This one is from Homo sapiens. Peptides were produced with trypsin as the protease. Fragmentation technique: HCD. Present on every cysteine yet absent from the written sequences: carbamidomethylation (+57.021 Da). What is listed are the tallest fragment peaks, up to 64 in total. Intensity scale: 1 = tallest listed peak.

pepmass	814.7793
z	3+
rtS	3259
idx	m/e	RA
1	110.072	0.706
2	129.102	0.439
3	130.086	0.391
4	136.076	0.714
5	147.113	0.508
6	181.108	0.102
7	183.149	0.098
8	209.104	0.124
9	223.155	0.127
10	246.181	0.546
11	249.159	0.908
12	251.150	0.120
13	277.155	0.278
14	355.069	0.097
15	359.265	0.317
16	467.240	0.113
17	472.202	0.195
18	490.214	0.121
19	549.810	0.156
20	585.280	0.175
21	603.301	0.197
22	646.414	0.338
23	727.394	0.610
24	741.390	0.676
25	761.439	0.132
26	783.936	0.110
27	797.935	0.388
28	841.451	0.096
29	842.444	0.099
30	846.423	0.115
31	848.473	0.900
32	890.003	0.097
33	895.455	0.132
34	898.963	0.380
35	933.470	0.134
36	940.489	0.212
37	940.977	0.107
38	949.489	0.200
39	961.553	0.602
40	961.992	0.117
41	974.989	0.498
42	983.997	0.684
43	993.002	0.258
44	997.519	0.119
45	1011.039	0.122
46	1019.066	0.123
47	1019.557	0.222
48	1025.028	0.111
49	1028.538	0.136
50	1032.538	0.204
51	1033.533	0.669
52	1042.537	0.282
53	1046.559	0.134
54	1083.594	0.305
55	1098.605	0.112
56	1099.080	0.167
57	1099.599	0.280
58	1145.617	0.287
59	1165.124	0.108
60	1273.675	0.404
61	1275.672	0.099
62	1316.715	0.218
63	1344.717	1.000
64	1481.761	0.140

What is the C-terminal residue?
Residue: lysine (K).

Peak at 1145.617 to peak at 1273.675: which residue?
Difference 128.058, in line with glutamine (Q) (residue mass 128.059).

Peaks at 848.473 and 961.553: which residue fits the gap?
The residue mass of leucine or isoleucine (L/I) is 113.084, which matches the gap of 113.080.

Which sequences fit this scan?
- LYEEEIRVLQAHISDTSVIVK (prob. 0.99)

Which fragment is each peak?
110.072 (imm H) | 129.102 (y1-H2O) | 130.086 (y1-NH3) | 136.076 (imm Y) | 147.113 (y1) | 181.108 (internal AH-CO) | 209.104 (internal AH) | 223.155 (internal HI-CO) | 246.181 (y2) | 249.159 (a2) | 251.150 (internal HI) | 277.155 (b2) | 359.265 (y3) | 467.240 (b7^2) | 549.810 (y10^2) | 646.414 (y6) | 741.390 (b12^2) | 761.439 (y7) | 797.935 (b13^2) | 841.451 (b14^2) | 848.473 (y8) | 898.963 (b15^2) | 933.470 (b7) | 940.489 (b16-H2O^2) | 940.977 (b16-NH3^2) | 949.489 (b16^2) | 961.553 (y9) | 983.997 (b17-H2O^2) | 993.002 (b17^2) | 1019.066 (y18^2) | 1032.538 (b8) | 1033.533 (b18-H2O^2) | 1042.537 (b18^2) | 1083.594 (y19^2) | 1098.605 (y10) | 1099.080 (b19^2) | 1145.617 (b9) | 1165.124 (y20^2) | 1273.675 (b10) | 1316.715 (a11) | 1344.717 (b11) | 1481.761 (b12)